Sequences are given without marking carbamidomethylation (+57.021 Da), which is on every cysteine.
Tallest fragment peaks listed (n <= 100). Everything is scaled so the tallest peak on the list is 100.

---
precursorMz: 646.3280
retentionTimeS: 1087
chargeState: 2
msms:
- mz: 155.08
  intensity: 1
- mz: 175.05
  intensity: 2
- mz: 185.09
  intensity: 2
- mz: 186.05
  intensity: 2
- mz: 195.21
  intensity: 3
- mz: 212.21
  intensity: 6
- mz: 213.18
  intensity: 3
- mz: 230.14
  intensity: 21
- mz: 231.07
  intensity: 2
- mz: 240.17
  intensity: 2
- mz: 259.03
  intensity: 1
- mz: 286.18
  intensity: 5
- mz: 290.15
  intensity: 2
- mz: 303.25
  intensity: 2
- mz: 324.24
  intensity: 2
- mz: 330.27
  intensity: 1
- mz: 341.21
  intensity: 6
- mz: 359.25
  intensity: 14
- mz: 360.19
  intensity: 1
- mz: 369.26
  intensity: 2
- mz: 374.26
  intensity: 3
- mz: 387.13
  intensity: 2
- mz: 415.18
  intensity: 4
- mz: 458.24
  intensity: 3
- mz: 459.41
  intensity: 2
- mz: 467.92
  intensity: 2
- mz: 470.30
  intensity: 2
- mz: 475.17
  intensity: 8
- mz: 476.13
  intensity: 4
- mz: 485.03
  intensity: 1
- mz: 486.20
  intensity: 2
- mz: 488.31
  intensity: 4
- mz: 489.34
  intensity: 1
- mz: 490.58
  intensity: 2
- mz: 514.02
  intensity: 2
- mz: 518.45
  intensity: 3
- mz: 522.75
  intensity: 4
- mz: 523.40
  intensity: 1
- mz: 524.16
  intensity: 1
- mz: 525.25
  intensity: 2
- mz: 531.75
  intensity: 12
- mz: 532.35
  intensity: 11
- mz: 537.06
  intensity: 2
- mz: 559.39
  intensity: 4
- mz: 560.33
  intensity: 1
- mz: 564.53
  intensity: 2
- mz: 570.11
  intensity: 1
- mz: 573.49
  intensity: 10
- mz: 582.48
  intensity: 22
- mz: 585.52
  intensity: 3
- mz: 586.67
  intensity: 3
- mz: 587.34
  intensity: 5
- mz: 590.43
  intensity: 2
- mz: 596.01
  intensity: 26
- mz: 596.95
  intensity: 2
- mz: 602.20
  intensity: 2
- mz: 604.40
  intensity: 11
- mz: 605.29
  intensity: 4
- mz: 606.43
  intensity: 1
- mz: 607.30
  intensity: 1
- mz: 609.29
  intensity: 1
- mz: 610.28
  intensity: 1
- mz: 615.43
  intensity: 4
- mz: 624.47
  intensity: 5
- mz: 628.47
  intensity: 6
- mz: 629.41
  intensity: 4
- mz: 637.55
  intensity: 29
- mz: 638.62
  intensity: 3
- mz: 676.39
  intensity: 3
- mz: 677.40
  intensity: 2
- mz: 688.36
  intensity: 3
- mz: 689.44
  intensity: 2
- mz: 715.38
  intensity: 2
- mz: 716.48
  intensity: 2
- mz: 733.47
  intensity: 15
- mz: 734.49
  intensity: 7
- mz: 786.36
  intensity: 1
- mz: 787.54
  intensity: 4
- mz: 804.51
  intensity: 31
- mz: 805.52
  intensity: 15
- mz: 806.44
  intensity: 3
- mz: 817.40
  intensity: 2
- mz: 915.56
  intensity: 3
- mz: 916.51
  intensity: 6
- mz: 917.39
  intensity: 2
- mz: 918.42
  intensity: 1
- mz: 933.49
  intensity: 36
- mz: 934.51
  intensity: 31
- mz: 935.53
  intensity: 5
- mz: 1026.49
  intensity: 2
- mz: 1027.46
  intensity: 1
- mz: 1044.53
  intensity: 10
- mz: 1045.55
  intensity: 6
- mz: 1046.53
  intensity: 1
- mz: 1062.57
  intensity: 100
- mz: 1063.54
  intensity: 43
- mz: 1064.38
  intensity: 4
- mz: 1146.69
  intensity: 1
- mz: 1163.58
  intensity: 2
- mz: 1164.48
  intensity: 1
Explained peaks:
y3: 374.26
y4: 475.17
y5: 604.40
y6: 733.47
y7: 804.51
y8: 933.49
y9: 1062.57
y9(2+): 531.75
y10(2+): 596.01
b2: 230.14
b3: 359.25
b4: 488.31
b5: 559.39
b6: 688.36
b7: 817.40
b10(2+): 573.49
y2-NH3: 286.18
y7-NH3: 787.54
y8-H2O: 915.56
y8-NH3: 916.51
y9-H2O: 1044.53
b2-H2O: 212.21
b3-H2O: 341.21
b4-H2O: 470.30
prec-H2O(2+): 637.55
b3 M+1: 360.19
y4 M+1: 476.13
b4 M+1: 489.34
b5 M+1: 560.33
y5 M+1: 605.29
b6 M+1: 689.44
y6 M+1: 734.49
y7 M+1: 805.52
y8-NH3 M+1: 917.39
y9 M+1: 1063.54
Potential peptides:
1. TKEEAEETARK 99%
Formula: C52H90N16O22 | Intensity explained: 69% | Bonds covered: 9 of 10 | Neutral mass: 1290.641 Da | Order taken from the database: A9-R10

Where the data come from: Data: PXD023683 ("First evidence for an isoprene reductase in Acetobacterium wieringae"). Proteins were cut into peptides with trypsin. For these measurements the instrument was Orbitrap Fusion Lumos and fragmentation was done by HCD. Fragment tolerance: 0.5 m/z.